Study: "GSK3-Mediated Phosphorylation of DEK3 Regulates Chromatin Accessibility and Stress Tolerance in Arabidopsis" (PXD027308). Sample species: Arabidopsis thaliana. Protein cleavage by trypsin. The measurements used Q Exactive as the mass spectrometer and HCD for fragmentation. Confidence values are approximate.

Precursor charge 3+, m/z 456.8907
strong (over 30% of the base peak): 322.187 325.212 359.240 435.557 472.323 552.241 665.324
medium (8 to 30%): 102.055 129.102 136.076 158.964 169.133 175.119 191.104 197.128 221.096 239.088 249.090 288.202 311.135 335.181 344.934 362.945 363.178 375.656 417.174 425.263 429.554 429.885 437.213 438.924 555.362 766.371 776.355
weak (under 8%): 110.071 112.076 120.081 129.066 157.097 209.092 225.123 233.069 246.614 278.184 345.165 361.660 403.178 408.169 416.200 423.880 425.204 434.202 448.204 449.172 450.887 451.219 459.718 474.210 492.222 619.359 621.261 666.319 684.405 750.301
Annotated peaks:
m/z 175.119: y1+ +R
m/z 288.202: y2+ +L
m/z 359.240: y3+ +A
m/z 472.323: y4+ +L
m/z 619.359: y5+ +M(ox)
m/z 363.178: b3+ +KN(-nh3)H
m/z 492.222: b4+ +E
m/z 246.614: b4++
m/z 621.261: b5+ +E
m/z 311.135: b5++
m/z 750.301: b6+ +E
m/z 375.656: b6++
m/z 449.172: b7++ +M(ox)
m/z 555.362: y5-CH4SO+
m/z 684.405: y6-CH4SO+
m/z 209.092: b2-NH3+
m/z 345.165: b3-H2O+
m/z 474.210: b4-H2O+
m/z 335.181: a3+
m/z 435.557: p-CH4SO+++
m/z 450.887: p-H2O+++
m/z 451.219: p-NH3+++
m/z 102.055: imm E
m/z 110.071: imm H
Proposed peptide: KN(-nh3)HEEEM(ox)LALR (more likely than not, 75%)
Neutral mass: 1367.650 Da